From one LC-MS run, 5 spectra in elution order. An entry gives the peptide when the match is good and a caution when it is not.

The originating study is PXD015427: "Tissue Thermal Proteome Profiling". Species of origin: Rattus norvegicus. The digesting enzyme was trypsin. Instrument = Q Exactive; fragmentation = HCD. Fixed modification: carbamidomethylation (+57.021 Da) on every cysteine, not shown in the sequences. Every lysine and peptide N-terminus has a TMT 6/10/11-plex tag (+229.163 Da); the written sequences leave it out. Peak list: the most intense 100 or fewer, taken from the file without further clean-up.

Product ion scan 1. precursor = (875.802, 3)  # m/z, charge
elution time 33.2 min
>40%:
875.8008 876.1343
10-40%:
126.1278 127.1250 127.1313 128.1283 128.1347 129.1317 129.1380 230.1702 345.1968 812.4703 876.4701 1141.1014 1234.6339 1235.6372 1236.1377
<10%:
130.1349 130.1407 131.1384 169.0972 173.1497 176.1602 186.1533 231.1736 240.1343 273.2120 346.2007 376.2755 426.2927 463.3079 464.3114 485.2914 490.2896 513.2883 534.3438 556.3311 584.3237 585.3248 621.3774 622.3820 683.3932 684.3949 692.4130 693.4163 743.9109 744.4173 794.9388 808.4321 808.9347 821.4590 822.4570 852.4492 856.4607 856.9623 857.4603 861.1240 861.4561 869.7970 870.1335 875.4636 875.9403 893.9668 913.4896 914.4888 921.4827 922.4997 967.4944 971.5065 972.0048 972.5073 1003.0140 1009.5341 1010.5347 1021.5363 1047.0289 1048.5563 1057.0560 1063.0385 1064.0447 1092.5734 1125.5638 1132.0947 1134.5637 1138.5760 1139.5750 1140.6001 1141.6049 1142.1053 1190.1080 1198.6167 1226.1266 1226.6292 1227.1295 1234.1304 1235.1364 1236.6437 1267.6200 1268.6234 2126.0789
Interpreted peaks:
376.2755 → y(1) +K
463.3079 → y(2) +S
534.3438 → y(3) +A
621.3774 → y(4) +S
692.4130 → y(5) +A
821.4590 → y(6) +E
922.4997 → y(7) +T
1009.5341 → y(8) +S
1138.5760 → y(9) +E
1267.6200 → y(10) +E
856.4607 → y(12)(2+) +SK
971.5065 → y(14)(2+) +TE
1140.6001 → y(18)(2+)
345.1968 → b(1) +D
513.2883 → b(3) +PA
584.3237 → b(4) +A
683.3932 → b(5) +V
913.4896 → b(7) +TE
743.9109 → b(10)(2+) +SKE
808.4321 → b(11)(2+) +E
1132.0947 → y(18)-17(2+)
893.9668 → b(13)-17(2+)
485.2914 → a(3)
556.3311 → a(4)
869.7970 → prec-17(3+)
875.4636 → prec(3+)
240.1343 → int. PAA
230.1702 → whole tag
126.1278 → tag reporter
127.1250 → tag reporter
127.1313 → tag reporter
128.1283 → tag reporter
128.1347 → tag reporter
129.1317 → tag reporter
129.1380 → tag reporter
130.1349 → tag reporter
130.1407 → tag reporter
131.1384 → tag reporter
231.1736 → whole tag+i
346.2007 → b(1)+i
464.3114 → y(2)+i
585.3248 → b(4)+i
622.3820 → y(4)+i
684.3949 → b(5)+i
693.4163 → y(5)+i
744.4173 → b(10)(2+)+i
808.9347 → b(11)(2+)+i
822.4570 → y(6)+i
856.9623 → y(12)(2+)+i
857.4603 → y(12)(2+)+2i
870.1335 → prec-17(3+)+i
875.8008 → prec(3+)+i
876.1343 → prec(3+)+2i
876.4701 → prec(3+)+3i
914.4888 → b(7)+i
972.0048 → y(14)(2+)+i
972.5073 → y(14)(2+)+2i
1010.5347 → y(8)+i
1139.5750 → y(9)+i
1141.1014 → y(18)(2+)+i
1141.6049 → y(18)(2+)+2i
1142.1053 → y(18)(2+)+3i
1268.6234 → y(10)+i
Likeliest peptide: DPAAVTESKEESTEASASK isolated at M+1
Estimated confidence: 99%

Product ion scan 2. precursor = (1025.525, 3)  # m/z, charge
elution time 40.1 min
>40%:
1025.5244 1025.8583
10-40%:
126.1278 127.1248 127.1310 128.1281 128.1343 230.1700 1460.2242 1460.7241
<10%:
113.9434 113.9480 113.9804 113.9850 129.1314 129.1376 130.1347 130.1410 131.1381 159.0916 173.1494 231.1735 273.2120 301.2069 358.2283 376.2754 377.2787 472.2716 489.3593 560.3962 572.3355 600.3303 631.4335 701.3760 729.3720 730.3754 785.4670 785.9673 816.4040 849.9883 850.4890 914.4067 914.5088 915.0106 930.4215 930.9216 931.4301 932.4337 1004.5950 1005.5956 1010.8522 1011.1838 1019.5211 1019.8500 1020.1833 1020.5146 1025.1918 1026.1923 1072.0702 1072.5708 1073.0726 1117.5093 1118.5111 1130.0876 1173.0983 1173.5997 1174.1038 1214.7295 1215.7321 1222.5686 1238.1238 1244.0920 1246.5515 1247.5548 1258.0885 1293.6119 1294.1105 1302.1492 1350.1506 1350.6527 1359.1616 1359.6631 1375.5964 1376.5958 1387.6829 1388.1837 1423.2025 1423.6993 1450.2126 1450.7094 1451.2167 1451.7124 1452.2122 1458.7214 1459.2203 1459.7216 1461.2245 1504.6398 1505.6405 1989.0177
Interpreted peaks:
376.2754 → y(1) +K
489.3593 → y(2) +L
560.3962 → y(3) +A
631.4335 → y(4) +A
1004.5950 → y(8)
1214.7295 → y(10) +PL
785.4670 → y(13)(2+) +QAR
849.9883 → y(14)(2+) +E
914.5088 → y(15)(2+) +E
1072.0702 → y(17)(2+) +WE
1173.0983 → y(19)(2+) +SD
301.2069 → b(1) +A
358.2283 → b(2) +G
472.2716 → b(3) +N
600.3303 → b(4) +Q
729.3720 → b(5) +E
816.4040 → b(6) +S
931.4301 → b(7) +D
1117.5093 → b(8) +W
1246.5515 → b(9) +E
1375.5964 → b(10) +E
1504.6398 → b(11) +E
930.4215 → b(14)(2+) +QAR
1350.1506 → y(22)-17(2+)
914.4067 → b(7)-17
273.2120 → a(1)
572.3355 → a(4)
701.3760 → a(5)
1019.5211 → prec-17(3+)
1025.1918 → prec(3+)
159.0916 → imm. W
230.1700 → whole tag
126.1278 → tag reporter
127.1248 → tag reporter
127.1310 → tag reporter
128.1281 → tag reporter
128.1343 → tag reporter
129.1314 → tag reporter
129.1376 → tag reporter
130.1347 → tag reporter
130.1410 → tag reporter
131.1381 → tag reporter
231.1735 → whole tag+i
377.2787 → y(1)+i
730.3754 → b(5)+i
785.9673 → y(13)(2+)+i
850.4890 → y(14)(2+)+i
915.0106 → y(15)(2+)+i
930.9216 → b(14)(2+)+i
932.4337 → b(7)+i
1005.5956 → y(8)+i
1019.8500 → prec-17(3+)+i
1020.1833 → prec-17(3+)+2i
1020.5146 → prec-17(3+)+3i
1025.5244 → prec(3+)+i
1025.8583 → prec(3+)+2i
1026.1923 → prec(3+)+3i
1072.5708 → y(17)(2+)+i
1073.0726 → y(17)(2+)+2i
1118.5111 → b(8)+i
1173.5997 → y(19)(2+)+i
1174.1038 → y(19)(2+)+2i
1215.7321 → y(10)+i
1247.5548 → b(9)+i
1350.6527 → y(22)-17(2+)+i
1376.5958 → b(10)+i
1505.6405 → b(11)+i
Likeliest peptide: AGNQESDWEEEQARPLGSTQAALK isolated at M+1
Estimated confidence: 99%

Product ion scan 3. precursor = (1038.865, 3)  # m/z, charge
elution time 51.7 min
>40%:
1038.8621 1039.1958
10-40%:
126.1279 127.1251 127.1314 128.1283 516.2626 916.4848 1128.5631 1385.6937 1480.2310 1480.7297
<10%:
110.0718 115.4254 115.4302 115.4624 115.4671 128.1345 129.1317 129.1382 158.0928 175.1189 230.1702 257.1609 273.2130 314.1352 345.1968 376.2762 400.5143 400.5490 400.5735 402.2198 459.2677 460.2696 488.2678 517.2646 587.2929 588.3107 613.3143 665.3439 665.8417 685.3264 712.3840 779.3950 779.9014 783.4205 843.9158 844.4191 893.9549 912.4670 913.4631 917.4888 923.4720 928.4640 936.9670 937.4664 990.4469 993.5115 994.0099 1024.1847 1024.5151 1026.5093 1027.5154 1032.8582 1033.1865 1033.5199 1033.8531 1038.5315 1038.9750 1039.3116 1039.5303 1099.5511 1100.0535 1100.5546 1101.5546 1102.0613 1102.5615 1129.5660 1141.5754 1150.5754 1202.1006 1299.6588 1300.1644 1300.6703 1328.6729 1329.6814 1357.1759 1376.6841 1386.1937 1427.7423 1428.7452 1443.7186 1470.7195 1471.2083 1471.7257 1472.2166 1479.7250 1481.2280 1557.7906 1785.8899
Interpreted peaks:
175.1189 → y(1) +R
459.2677 → y(4) +GQV
588.3107 → y(5) +E
916.4848 → y(8) +TIN
1128.5631 → y(10) +PD
1328.6729 → y(12) +SL
1427.7423 → y(13) +V
1299.6588 → y(23)(2+)
345.1968 → b(1) +N(+0.98)
402.2198 → b(2) +G
516.2626 → b(3) +N
613.3143 → b(4) +P
712.3840 → b(5) +V
783.4205 → b(6) +A
912.4670 → b(7) +E
1026.5093 → b(8) +N
665.3439 → b(10)(2+) +FR
1557.7906 → b(12) +VE
779.3950 → b(12)(2+)
843.9158 → b(13)(2+) +E
1785.8899 → b(14) +V
936.9670 → b(15)(2+) +S
993.5115 → b(16)(2+) +L
1099.5511 → b(18)(2+) +PD
158.0928 → y(1)-17
257.1609 → y(2)-17
685.3264 → y(6)-17
1376.6841 → y(25)-17(2+)
928.4640 → b(15)-17(2+)
488.2678 → a(3)
1032.8582 → prec-17(3+)
1038.5315 → prec(3+)
314.1352 → int. PDT
230.1702 → whole tag
126.1279 → tag reporter
127.1251 → tag reporter
127.1314 → tag reporter
128.1283 → tag reporter
128.1345 → tag reporter
129.1317 → tag reporter
129.1382 → tag reporter
460.2696 → y(4)+i
517.2646 → b(3)+i
665.8417 → b(10)(2+)+i
779.9014 → b(12)(2+)+i
844.4191 → b(13)(2+)+i
913.4631 → b(7)+i
917.4888 → y(8)+i
937.4664 → b(15)(2+)+i
994.0099 → b(16)(2+)+i
1027.5154 → b(8)+i
1033.1865 → prec-17(3+)+i
1033.5199 → prec-17(3+)+2i
1033.8531 → prec-17(3+)+3i
1038.8621 → prec(3+)+i
1039.1958 → prec(3+)+2i
1039.5303 → prec(3+)+3i
1100.0535 → b(18)(2+)+i
1100.5546 → b(18)(2+)+2i
1129.5660 → y(10)+i
1300.1644 → y(23)(2+)+i
1300.6703 → y(23)(2+)+2i
1329.6814 → y(12)+i
1428.7452 → y(13)+i
Likeliest peptide: N(+0.98)GNPVAENFRVEEVSLPDTINEGQVR isolated at M+1
Estimated confidence: 90%

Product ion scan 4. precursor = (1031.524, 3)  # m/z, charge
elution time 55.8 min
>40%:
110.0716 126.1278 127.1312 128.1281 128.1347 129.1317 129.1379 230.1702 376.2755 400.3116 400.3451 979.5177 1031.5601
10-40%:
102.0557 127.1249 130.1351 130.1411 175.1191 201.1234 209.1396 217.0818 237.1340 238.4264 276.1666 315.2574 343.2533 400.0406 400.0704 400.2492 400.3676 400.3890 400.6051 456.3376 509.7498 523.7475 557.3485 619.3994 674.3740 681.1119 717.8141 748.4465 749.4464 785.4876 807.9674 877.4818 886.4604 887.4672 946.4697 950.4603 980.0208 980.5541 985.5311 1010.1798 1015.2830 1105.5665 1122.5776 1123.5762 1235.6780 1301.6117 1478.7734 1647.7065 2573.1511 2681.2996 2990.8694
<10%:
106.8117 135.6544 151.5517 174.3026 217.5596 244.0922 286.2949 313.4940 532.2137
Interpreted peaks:
175.1191 → y(1) +R
276.1666 → y(2) +T
950.4603 → y(8)
343.2533 → b(1) +I
456.3376 → b(2) +L
619.3994 → b(3) +Y
748.4465 → b(4) +E
877.4818 → b(5) +E
886.4604 → y(8)-64
985.5311 → y(9)-64
1235.6780 → y(11)-64
315.2574 → a(1)
102.0557 → imm. E
110.0716 → imm. H
230.1702 → whole tag
126.1278 → tag reporter
127.1249 → tag reporter
127.1312 → tag reporter
128.1281 → tag reporter
128.1347 → tag reporter
129.1317 → tag reporter
129.1379 → tag reporter
130.1351 → tag reporter
130.1411 → tag reporter
749.4464 → b(4)+i
887.4672 → y(8)-64+i
Likeliest peptide: ILYEENDESEVEIIHVTSPM(+15.99)LETR isolated at M+1
Estimated confidence: 75%
Alternative assignments: ILYEENDESEVEIIHVTSP(+15.99)MLETR isolated at M+1 [5%]; anything else [20%]

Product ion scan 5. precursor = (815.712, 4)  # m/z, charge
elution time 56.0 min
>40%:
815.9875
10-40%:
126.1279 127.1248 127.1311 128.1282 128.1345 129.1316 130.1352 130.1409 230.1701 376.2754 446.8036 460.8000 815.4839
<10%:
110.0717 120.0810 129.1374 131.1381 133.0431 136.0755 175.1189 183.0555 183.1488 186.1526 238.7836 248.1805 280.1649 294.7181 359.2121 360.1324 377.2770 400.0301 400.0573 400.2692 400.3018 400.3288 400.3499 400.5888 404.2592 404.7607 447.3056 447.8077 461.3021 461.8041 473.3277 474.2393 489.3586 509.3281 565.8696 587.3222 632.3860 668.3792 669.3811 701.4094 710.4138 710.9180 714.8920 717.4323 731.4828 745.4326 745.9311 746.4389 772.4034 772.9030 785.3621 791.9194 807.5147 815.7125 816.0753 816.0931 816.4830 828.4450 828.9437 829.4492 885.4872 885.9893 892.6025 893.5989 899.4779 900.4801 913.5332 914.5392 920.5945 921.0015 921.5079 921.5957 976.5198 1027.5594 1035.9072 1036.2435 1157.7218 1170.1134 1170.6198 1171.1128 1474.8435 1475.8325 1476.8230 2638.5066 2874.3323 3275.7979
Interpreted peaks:
376.2754 → y(1) +K
668.3792 → y(3) +YE
828.4450 → y(10)(2+)
1170.1134 → y(16)(2+)
807.5147 → b(3) +KYG
404.2592 → b(3)(2+)
920.5945 → b(4) +I
460.8000 → b(4)(2+)
509.3281 → b(5)(2+) +P
565.8696 → b(6)(2+) +L
710.4138 → b(8)(2+) +CQ(+0.98)
745.9311 → b(9)(2+) +A
976.5198 → y(13)-17(2+)
701.4094 → b(8)-18(2+)
892.6025 → a(4)
133.0431 → imm. C(cam)
136.0755 → imm. Y
230.1701 → whole tag
126.1279 → tag reporter
127.1248 → tag reporter
127.1311 → tag reporter
128.1282 → tag reporter
128.1345 → tag reporter
129.1316 → tag reporter
129.1374 → tag reporter
130.1352 → tag reporter
130.1409 → tag reporter
131.1381 → tag reporter
377.2770 → y(1)+i
404.7607 → b(3)(2+)+i
461.3021 → b(4)(2+)+i
461.8041 → b(4)(2+)+2i
669.3811 → y(3)+i
710.9180 → b(8)(2+)+i
746.4389 → b(9)(2+)+i
828.9437 → y(10)(2+)+i
829.4492 → y(10)(2+)+2i
893.5989 → a(4)+i
921.5957 → b(4)+i
1170.6198 → y(16)(2+)+i
1171.1128 → y(16)(2+)+2i
Likeliest peptide: KYGIPLCQ(+0.98)AILDETKGDYEK isolated at M+1
Estimated confidence: 50%
Alternative assignments: KYGIPLCQAILDETKGDYEK isolated at M+2 [40%]